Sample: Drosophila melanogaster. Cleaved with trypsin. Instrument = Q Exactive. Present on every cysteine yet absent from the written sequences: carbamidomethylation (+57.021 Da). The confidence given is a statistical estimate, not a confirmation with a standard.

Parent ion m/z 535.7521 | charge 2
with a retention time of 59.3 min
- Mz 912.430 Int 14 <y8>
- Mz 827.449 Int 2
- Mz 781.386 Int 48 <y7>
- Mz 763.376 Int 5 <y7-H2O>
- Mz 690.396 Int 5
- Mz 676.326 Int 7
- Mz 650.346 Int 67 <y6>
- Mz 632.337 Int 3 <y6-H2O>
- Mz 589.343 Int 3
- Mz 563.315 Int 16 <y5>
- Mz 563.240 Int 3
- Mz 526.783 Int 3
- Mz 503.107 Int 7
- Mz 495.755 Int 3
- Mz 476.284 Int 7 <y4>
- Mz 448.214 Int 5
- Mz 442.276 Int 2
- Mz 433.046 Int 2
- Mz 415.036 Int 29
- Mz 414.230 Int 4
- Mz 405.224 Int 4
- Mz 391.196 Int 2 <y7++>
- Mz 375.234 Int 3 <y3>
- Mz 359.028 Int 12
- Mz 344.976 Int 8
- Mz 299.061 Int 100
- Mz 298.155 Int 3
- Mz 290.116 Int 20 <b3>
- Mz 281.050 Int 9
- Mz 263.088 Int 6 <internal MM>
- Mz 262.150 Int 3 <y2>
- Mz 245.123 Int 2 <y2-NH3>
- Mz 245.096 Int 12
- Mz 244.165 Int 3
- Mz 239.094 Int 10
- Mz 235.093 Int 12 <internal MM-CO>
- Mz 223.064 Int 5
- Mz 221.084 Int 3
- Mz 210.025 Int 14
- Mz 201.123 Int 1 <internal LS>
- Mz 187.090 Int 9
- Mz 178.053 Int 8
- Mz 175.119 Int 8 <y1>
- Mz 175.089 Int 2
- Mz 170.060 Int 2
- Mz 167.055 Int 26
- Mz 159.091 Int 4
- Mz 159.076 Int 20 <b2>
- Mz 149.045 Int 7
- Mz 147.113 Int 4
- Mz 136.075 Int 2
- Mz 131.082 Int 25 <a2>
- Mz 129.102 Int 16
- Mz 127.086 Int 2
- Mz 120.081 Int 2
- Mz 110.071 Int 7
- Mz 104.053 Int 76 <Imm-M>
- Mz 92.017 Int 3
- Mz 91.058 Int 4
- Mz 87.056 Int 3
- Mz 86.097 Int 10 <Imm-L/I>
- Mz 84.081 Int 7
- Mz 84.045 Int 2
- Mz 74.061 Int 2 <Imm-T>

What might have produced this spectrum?
SAMMSSTLSR - secure

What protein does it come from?
Probable NADH dehydrogenase [ubiquinone] iron-sulfur protein 7, mitochondrial (ND-20, Q9VXK7), residues 4 to 13.

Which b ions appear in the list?
b2 and b3.

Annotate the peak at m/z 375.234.
Peak m/z 375.234 -> y3: the last 3 residues (LSR), charge 1+.

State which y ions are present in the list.
y1, y2, y3, y4, y5, y6, y7 and y8.